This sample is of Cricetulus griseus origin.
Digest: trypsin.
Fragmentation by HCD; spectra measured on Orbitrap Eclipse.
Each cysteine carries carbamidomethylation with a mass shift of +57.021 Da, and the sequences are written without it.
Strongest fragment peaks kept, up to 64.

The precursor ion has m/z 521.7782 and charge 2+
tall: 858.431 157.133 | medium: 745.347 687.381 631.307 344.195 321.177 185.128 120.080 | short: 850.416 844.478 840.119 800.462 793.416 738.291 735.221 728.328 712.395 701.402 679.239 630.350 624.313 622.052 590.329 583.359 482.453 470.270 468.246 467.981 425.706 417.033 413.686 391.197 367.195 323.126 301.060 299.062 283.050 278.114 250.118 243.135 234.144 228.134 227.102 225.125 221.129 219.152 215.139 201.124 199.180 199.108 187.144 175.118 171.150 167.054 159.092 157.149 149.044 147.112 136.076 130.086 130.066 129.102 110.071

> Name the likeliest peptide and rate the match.
AILNYFSSK (0.99)

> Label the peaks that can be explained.
147.112 y_1
234.144 y_2
321.177 y_3
468.246 y_4
631.307 y_5
745.347 y_6
858.431 y_7
185.128 b_2
129.102 y_1-H2O
130.086 y_1-NH3
728.328 y_6-NH3
157.133 a_2
228.134 int LN
250.118 int NY-CO
278.114 int NY
391.197 int LNY
120.080 Imm-F
136.076 Imm-Y

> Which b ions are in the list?
b2.

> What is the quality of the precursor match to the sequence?
The error is -7.3 ppm relative to the theoretical m/z of 521.7820.

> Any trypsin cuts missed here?
No, none.

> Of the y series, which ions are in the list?
y1, y2, y3, y4, y5, y6 and y7.